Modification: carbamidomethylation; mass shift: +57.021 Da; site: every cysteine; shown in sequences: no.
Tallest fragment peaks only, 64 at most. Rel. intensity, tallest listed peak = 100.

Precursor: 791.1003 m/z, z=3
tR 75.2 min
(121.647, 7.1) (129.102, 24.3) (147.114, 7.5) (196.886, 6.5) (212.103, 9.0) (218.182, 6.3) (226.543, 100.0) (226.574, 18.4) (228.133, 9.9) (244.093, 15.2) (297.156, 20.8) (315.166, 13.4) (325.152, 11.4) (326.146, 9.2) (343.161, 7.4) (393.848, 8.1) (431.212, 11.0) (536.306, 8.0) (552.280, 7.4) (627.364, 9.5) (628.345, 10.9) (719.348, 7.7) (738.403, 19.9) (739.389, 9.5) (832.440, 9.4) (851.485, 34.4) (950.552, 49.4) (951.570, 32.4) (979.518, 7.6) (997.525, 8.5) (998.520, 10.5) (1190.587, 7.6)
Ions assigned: 129.102 y1-H2O+, 147.114 y1+, 244.093 b3+, 315.166 a4+, 325.152 b4-H2O+, 326.146 PNN internal, 343.161 b4+, 536.306 y4+, 552.280 b6-H2O+, 738.403 y6+, 851.485 y7+, 950.552 y8+, 979.518 b10-H2O+, 997.525 b10+, 998.520 b10+ isotope
Rank 1: EGGVQVIKDAPNNVVITTEFLK
Estimated probability: 0.90
Close rivals: none
Modifications: none; Precursor mass error: -0.2 ppm; Explained intensity: 45%; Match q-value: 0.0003; Protein match: Mannosyl-oligosaccharide glucosidase (FOMPIDRAFT_148297, S8EP12); Position in protein: 86-107; Measured neutral mass: 2370.279 Da

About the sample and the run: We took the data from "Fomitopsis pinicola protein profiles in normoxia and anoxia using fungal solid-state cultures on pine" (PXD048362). Species sampled: Fomitopsis pinicola. The proteins underwent trypsin digestion. Instrument | Orbitrap Exploris 480.